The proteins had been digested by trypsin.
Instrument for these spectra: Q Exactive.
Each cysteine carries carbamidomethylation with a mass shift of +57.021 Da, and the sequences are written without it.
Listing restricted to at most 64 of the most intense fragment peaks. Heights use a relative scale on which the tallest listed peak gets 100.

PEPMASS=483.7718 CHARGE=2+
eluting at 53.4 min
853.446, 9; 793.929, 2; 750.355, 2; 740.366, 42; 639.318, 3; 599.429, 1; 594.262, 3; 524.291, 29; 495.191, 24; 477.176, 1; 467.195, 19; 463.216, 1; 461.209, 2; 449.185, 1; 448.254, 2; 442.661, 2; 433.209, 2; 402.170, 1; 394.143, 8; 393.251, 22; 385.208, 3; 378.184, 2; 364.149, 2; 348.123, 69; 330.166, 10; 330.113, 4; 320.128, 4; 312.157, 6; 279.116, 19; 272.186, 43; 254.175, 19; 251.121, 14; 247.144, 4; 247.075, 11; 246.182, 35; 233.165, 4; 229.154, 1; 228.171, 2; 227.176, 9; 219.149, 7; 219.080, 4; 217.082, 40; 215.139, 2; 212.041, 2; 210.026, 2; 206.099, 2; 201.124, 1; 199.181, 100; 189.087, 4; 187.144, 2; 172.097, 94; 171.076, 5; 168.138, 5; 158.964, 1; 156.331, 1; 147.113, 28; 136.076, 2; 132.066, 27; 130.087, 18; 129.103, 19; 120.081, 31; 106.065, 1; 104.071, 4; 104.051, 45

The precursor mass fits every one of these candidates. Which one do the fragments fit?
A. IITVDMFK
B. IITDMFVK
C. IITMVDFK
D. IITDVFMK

Candidate B, IITDMFVK. b and y ions that find a matching peak: 5 for A, 8 for B, 5 for C and 6 for D.

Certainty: high
Fragment annotation:
199.18: a2
348.12: internal TDM
104.05: immonium M
740.37: y6
217.08: internal TD
246.18: y2
120.08: immonium F
524.29: y4
147.11: y1
495.19: internal TDMF
393.25: y3
279.12: internal MF
129.10: y1-H2O
130.09: y1-NH3
251.12: internal MF-CO
247.08: internal DM
330.17: internal ITD
853.45: y7
227.18: b2
394.14: internal DMF
219.15: internal FV-CO
312.16: internal ITD-H2O
330.11: internal TDM-H2O
219.08: internal DM-CO
189.09: internal TD-CO
247.14: internal FV
639.32: y5
215.14: internal IT
378.18: internal MFV
187.14: internal IT-CO
461.21: internal ITDM
228.17: y2-H2O
229.15: y2-NH3